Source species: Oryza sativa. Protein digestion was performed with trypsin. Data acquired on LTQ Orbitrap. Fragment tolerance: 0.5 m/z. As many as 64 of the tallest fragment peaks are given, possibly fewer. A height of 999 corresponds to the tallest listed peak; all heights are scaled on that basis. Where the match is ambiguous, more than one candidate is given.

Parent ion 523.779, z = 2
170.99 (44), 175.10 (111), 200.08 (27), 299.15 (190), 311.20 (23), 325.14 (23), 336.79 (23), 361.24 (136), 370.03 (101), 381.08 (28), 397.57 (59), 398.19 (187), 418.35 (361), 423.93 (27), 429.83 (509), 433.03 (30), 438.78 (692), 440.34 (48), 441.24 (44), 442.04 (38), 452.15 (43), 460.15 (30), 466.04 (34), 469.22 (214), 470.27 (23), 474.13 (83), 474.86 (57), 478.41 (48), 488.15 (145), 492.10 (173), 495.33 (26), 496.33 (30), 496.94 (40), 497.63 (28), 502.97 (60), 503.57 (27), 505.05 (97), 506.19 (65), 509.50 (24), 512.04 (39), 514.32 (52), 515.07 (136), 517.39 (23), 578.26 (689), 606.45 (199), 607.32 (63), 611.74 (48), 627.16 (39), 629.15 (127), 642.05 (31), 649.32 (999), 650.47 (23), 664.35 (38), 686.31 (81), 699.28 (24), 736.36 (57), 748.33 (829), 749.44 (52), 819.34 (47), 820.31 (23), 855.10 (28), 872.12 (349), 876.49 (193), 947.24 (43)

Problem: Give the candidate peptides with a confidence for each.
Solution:
  VAQVAC(cam)GWR, probability 0.99

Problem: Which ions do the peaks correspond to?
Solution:
| m/z | ion |
|---|---|
| 175.10 | y1 |
| 299.15 | b3 |
| 325.14 | y5++ |
| 361.24 | y2 |
| 398.19 | b4 |
| 418.35 | y3 |
| 438.78 | y7++ |
| 452.15 | b5-NH3 |
| 469.22 | b5 |
| 470.27 | b5 iso1 |
| 474.13 | y8++ |
| 515.07 | precursor-H2O++ |
| 578.26 | y4 |
| 629.15 | b6 |
| 649.32 | y5 |
| 650.47 | y5 iso1 |
| 686.31 | b7 |
| 748.33 | y6 |
| 749.44 | y6 iso1 |
| 876.49 | y7 |